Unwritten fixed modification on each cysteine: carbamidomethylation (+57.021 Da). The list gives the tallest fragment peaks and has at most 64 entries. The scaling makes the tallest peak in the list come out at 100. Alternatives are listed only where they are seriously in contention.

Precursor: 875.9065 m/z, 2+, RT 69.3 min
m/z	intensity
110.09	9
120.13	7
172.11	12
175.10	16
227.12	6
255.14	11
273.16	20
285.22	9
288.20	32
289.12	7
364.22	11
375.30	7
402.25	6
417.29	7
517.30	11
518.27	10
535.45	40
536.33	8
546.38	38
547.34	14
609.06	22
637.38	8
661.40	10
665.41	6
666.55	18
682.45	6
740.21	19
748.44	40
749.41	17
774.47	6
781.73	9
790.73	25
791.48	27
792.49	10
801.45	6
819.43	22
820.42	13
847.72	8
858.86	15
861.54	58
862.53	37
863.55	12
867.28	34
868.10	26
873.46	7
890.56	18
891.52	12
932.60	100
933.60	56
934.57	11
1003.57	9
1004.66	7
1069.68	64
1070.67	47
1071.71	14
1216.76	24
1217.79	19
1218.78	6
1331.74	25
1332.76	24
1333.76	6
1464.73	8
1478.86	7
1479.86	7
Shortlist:
  GNTFDFHALSDEELR [99%]
Chemical formula: C76H111N21O27
Calculated monoisotopic mass: 1749.7958 Da
Observed mass: 1749.798 Da
Residues the ladder does not order: none
Peaks accounted for: imm(H) at 110.09 | imm(F) at 120.13 | b2 at 172.11 | y1 at 175.10 | b3-18 at 255.14 | b3 at 273.16 | y2 at 288.20 | b4-18 at 402.25 | y3 at 417.29 | b5-18 at 517.30 | y9^2 or b5 at 535.45 | y4 at 546.38 | y4 M+1 at 547.34 | y10^2 at 609.06 | y5 at 661.40 | b6-17 at 665.41 | y11^2 at 666.55 | b6 at 682.45 | y12^2 at 740.21 | y6 at 748.44 | y6 M+1 at 749.41 | y13^2 at 790.73 | a7 at 791.48 | b7-18 at 801.45 | b7 at 819.43 | b7 M+1 at 820.42 | y14^2 at 847.72 | y7 at 861.54 | y7 M+1 at 862.53 | prec-18^2 at 867.28 | b8-17 at 873.46 | b8 at 890.56 | b8 M+1 at 891.52 | y8 at 932.60 | y8 M+1 at 933.60 | b9 at 1003.57 | b9 M+1 at 1004.66 | y9 at 1069.68 | y9 M+1 at 1070.67 | y10 at 1216.76 | y10 M+1 at 1217.79 | y11 at 1331.74 | y11 M+1 at 1332.76 | y12 at 1478.86 | y12 M+1 at 1479.86

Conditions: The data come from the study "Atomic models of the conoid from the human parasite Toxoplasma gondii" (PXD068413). The specimen is from Toxoplasma gondii. Proteolytic enzyme: trypsin. Acquisition was done on Orbitrap Eclipse. The fragment scans are low resolution (about ±0.5 m/z).